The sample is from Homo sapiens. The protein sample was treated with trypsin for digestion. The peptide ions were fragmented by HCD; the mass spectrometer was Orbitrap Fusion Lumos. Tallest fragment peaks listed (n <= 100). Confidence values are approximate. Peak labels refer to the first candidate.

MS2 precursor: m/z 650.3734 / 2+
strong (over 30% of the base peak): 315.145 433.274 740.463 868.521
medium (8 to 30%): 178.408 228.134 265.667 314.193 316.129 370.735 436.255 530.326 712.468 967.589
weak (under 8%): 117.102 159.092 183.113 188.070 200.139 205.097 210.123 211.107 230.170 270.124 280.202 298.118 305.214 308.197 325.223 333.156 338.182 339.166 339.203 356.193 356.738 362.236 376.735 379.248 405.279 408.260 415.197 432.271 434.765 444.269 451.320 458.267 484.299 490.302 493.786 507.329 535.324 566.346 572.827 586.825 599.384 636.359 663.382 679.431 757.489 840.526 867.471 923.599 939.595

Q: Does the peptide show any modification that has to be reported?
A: Yes, specifically a TMTpro tag on the N-terminus.

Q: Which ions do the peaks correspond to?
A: 205.10 (y1+); 333.16 (y2+); 867.47 (y7+); 362.24 (b1+); 433.27 (b2+); 530.33 (b3+); 740.46 (b5+); 868.52 (b6+); 967.59 (b7+); 315.15 (y2-H2O+); 316.13 (y2-NH3+); 415.20 (y3-NH3+); 405.28 (a2+); 712.47 (a5+); 840.53 (a6+); 939.60 (a7+); 200.14 (internal QV-CO); 228.13 (internal QV); 308.20 (internal PPL); 339.20 (internal PLQ); 356.19 (internal QVQ); 436.26 (internal PPLQ); 535.32 (internal PPLQV); 663.38 (internal PPLQVQ); 159.09 (imm(W)); 305.21 (whole tag)

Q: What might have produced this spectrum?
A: {"(+304.21)-GAPPLQVQW": "confident, 99%"}

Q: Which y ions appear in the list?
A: y1, y2 and y7.

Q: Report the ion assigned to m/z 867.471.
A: The ion at m/z 867.471 is y7+, corresponding to the last 7 residues (PPLQVQW), charge 1+.

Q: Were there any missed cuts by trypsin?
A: No, none.